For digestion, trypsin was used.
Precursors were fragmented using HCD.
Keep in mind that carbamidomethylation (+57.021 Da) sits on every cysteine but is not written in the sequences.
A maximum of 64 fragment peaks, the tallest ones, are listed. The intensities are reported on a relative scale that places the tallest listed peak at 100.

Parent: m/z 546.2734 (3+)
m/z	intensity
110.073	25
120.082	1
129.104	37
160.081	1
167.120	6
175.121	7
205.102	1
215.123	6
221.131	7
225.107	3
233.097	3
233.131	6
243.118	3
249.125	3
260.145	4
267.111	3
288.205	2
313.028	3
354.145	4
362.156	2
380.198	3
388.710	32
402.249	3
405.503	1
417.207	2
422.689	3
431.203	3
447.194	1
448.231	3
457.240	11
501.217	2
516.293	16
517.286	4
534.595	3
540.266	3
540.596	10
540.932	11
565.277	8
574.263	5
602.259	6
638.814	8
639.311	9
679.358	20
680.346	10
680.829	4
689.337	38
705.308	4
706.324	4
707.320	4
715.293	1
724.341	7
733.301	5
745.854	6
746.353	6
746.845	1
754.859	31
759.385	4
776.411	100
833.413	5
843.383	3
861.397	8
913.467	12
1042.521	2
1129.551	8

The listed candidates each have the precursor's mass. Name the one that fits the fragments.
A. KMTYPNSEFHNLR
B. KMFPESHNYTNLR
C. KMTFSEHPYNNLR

C (KMTFSEHPYNNLR).

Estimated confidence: almost certain, 99%
Peak labels:
y1 175.121
y2 288.205
y3 402.249
y4 516.293
y5 679.358
y6 776.411
y6²⁺ 388.710
y7 913.467
y7²⁺ 457.240
y8 1042.521
y9 1129.551
y9²⁺ 565.277
y10²⁺ 638.814
y11²⁺ 689.337
y12²⁺ 754.859
b2 260.145
b6 724.341
b7 861.397
b7²⁺ 431.203
y6-NH3 759.385
y6-NH3²⁺ 380.198
y11-NH3²⁺ 680.829
y12-H2O²⁺ 745.854
b2-NH3 243.118
b6-H2O 706.324
b6-NH3 707.320
b7-H2O 843.383
b7-NH3²⁺ 422.689
precursor-H2O³⁺ 540.266
precursor-NH3³⁺ 540.596
int. MT-CO 205.102
int. TF-CO 221.131
int. MT 233.097
int. TF 249.125
int. EH 267.111
int. SEH 354.145
int. FSEH 501.217
H immonium 110.073
F immonium 120.082
precursor-NH3³⁺ iso1 540.932
y10²⁺ iso1 639.311
y12-H2O²⁺ iso1 746.353